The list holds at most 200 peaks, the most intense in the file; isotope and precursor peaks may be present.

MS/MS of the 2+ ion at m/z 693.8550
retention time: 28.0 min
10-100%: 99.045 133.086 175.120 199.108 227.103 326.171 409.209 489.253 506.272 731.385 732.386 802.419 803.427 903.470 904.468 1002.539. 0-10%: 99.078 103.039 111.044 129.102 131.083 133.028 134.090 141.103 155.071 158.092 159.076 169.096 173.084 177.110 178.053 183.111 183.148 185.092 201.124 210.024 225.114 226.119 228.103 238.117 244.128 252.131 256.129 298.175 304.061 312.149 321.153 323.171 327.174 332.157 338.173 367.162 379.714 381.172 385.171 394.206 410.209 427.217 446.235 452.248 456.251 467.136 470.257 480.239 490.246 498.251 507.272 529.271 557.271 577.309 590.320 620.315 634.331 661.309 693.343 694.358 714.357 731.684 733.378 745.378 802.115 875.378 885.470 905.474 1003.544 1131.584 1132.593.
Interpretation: SAPEVTAPGAPAYR (prob. 99%)
Modified residues: none; Chemical formula: C61H95N17O20; Share of listed intensity explained: 71%; Cleavages seen: 10 of 13; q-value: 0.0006; Protein match: Unconventional myosin-Va (Myo5a, Q99104); Location: 1233-1246; Precursor neutral mass: 1385.695 Da
What each peak is:
131.08: a2
141.10: int AP-CO
158.09: y1-NH3
159.08: b2
169.10: int AP
175.12: y1
183.11: int VT-H2O
199.11: int PE-CO
201.12: int VT
226.12: int APG
227.10: int PE
238.12: b3-H2O
256.13: b3
321.15: y2-NH3
323.17: int PGAP
326.17: int PEV
327.17: int PEV M+1
367.16: b4-H2O
385.17: b4
394.21: int PGAPA
427.22: int PEVT
506.27: y4
507.27: y4 M+1
557.27: int PGAPAY
577.31: y5
634.33: y6
714.36: y7-NH3
731.39: y7
732.39: y7 M+1
802.42: y8
803.43: y8 M+1
903.47: y9
904.47: y9 M+1
905.47: y9 M+2
1002.54: y10
1003.54: y10 M+1
1131.58: y11
1132.59: y11 M+1

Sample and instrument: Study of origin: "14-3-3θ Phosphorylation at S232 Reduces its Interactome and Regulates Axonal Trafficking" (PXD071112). The biological source of the sample is Mus musculus. Experimental condition: material: cerebral cortex; genotype: Cre control; sex: female; time: 3 months of age; extract: anti-14-3-3θ immunoprecipitation. Cleaved with trypsin. The peptide ions were fragmented by HCD; the mass spectrometer was LTQ Orbitrap Velos.